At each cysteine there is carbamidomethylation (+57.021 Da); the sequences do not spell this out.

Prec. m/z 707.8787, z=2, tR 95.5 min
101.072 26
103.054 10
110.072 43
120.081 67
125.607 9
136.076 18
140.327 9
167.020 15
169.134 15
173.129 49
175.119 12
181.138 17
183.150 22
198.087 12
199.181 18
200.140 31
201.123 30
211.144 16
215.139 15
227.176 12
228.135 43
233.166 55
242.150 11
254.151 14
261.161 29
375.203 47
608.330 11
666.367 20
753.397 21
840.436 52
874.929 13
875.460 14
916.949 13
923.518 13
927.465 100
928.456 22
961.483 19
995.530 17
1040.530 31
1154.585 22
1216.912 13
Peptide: FLNLSSSPSMAVR[+6.0201] (99%)
Modifications: a heavy SILAC label on R13; Molecular formula: C55[13C]6H101N17O19S; Mass error: +3.3 ppm; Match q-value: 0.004; From protein: MMS19 nucleotide excision repair protein homolog (MMS19, Q96T76); Stretches of unproven order: F1-L2, P8-V12
Peak annotations: y1 (181.14); y6 (666.37); y7 (753.40); y8 (840.44); y9 (927.47); y10 (1040.53); y11 (1154.59); b2 (261.16); b3 (375.20); a2 (233.17); internal-LS-CO (173.13); internal-LN-CO (200.14); internal-LS (201.12); internal-LN (228.14); immonium F (120.08)

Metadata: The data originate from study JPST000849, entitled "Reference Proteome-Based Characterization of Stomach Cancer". Derived from Homo sapiens. Conditions of this sample: strain: MKN-45; material: cells; health: stomach cancer; fraction: fraction 7. Enzymatic digestion was performed using trypsin. MS2 spectra: HCD, acquired on Q Exactive.